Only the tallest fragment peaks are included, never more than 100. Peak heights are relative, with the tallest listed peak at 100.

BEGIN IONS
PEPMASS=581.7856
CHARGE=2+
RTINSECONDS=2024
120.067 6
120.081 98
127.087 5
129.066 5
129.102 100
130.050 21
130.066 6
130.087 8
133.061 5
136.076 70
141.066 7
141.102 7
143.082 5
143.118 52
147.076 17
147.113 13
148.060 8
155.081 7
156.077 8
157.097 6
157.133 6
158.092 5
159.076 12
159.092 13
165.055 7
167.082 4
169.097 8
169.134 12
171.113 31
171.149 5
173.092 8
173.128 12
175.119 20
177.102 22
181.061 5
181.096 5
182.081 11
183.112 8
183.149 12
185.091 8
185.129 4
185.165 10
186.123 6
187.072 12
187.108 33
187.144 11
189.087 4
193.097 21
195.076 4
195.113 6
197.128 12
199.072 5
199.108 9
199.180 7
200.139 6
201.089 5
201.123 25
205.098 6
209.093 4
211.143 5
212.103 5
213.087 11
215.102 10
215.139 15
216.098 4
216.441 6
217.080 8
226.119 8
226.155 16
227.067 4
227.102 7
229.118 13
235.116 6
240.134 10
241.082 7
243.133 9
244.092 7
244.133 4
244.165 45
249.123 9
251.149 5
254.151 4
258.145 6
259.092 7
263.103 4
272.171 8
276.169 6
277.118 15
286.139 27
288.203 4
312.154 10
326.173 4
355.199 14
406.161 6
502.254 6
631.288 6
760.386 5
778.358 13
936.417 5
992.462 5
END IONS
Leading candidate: GLDVFEEEPK
Confidence in the match: firm, 99%
Monoisotopic mass: 1161.5554 Da
Precursor error: +1.1 ppm
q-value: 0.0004
Precursor neutral mass: 1161.557 Da
Order not shown by the fragments: G1-L2
Marked peaks: 120.081 (immonium F); 129.102 (y1-H2O); 130.087 (y1-NH3); 143.118 (a2); 147.113 (y1); 171.113 (b2); 226.155 (y2-H2O); 244.165 (y2); 258.145 (a3); 286.139 (b3); 355.199 (y3-H2O); 406.161 (internal FEE); 502.254 (y4); 631.288 (y5); 778.358 (y6); 992.462 (y8)

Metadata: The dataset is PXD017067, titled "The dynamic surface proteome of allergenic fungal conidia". Recorded for this sample: organism: Alternaria alternata; material: resting conidia. Peptides were generated by digestion with trypsin. Acquisition was done on Q Exactive.